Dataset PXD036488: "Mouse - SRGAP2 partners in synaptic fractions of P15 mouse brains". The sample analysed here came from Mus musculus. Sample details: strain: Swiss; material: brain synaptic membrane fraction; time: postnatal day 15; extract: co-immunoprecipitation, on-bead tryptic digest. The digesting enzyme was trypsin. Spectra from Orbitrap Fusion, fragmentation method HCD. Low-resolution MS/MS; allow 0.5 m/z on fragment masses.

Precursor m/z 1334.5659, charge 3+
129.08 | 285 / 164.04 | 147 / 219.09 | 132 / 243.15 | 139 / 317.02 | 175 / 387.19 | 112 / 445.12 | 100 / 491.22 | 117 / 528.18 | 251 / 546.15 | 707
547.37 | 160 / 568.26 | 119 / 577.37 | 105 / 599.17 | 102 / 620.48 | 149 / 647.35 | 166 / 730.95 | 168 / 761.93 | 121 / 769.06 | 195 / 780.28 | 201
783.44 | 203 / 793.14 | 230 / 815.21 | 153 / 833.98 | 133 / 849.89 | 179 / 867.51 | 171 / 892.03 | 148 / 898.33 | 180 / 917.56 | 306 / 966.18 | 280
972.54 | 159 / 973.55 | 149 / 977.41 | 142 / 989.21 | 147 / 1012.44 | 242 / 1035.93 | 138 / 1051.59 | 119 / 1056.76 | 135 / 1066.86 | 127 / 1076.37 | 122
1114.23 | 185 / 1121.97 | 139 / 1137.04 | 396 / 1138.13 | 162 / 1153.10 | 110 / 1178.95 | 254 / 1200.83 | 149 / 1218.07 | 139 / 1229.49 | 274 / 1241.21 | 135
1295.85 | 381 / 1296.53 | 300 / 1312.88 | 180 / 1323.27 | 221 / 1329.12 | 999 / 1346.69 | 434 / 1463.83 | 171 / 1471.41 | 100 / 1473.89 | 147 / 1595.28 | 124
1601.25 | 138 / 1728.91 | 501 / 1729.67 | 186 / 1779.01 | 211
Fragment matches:
m/z 491.22: y4
m/z 783.44: y6
m/z 898.33: y7
m/z 867.51: y14++
m/z 1137.04: y20++
m/z 1200.83: y21++
m/z 1346.69: y23++
m/z 1463.83: y25++
m/z 1728.91: y30++
m/z 1153.10: y30+++
m/z 1779.01: y31++
m/z 1229.49: y32+++
m/z 1296.53: y35+++
m/z 317.02: b4
m/z 445.12: b5
m/z 546.15: b6
m/z 815.21: b9
m/z 1076.37: b11
m/z 1178.95: b23++
m/z 1471.41: b28++
m/z 129.08: y1-H2O
m/z 387.19: y3-NH3
m/z 528.18: b6-H2O
m/z 1218.07: b24-H2O++
m/z 1601.25: b30-H2O++
m/z 620.48: b12++ or y5
Top candidate: DSGGKTPGDFNYAYQKPENAAGSPDEEDYDYESQEK, probability 90%
Molecular formula: C171H241N43O69 | Calculated mass: 4000.6671 Da | Precursor mass error: +2.2 ppm | Bond coverage: 15 of 35 | Source protein: Microtubule-associated protein 1B (Map1b, P14873) | Taxon: Mus musculus | Measured neutral mass: 4000.676 Da | Order not fixed by the main ion series: S2-G4, P7-D9, F10-N11, Y12-A13, Y14-Q15, P17-G22, P24-D28, Y31-E32, S33-K36